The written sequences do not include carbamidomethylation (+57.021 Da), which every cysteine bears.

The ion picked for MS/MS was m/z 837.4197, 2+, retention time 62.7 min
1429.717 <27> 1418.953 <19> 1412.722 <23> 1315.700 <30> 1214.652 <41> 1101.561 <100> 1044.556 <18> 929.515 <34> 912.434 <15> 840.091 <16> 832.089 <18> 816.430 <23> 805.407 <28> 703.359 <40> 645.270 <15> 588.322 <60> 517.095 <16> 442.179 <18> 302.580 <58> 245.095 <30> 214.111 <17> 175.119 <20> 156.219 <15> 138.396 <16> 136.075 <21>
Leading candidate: M(ox)PNTLGDLIDYHLR
Match confidence: 99%
Competing matches: none
Precursor mass error: +0.3 ppm
Explained intensity: 68%
Bonds covered: 10 of 13
Species: Aspergillus brasiliensis
Precursor neutral mass: 1672.825 Da
Stretches of unproven order: M1-P2, Y11-L13
Assigned peaks: [(175.12, "y1"), (588.32, "y4"), (703.36, "y5"), (816.43, "y6"), (929.52, "y7"), (1044.56, "y8"), (1101.56, "y9"), (1214.65, "y10"), (1315.70, "y11"), (1429.72, "y12"), (245.10, "b2"), (1412.72, "y12-NH3"), (442.18, "b4-H2O"), (136.08, "immonium Y")]

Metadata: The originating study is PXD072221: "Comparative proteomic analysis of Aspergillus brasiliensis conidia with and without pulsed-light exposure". The analysed material came from Aspergillus brasiliensis CBS 101740. The sample: strain: CBS 101740; material: conidia; treatment: untreated control; dose: 0 J/cm2. Proteins were digested with trypsin. Spectrometer: Q Exactive HF.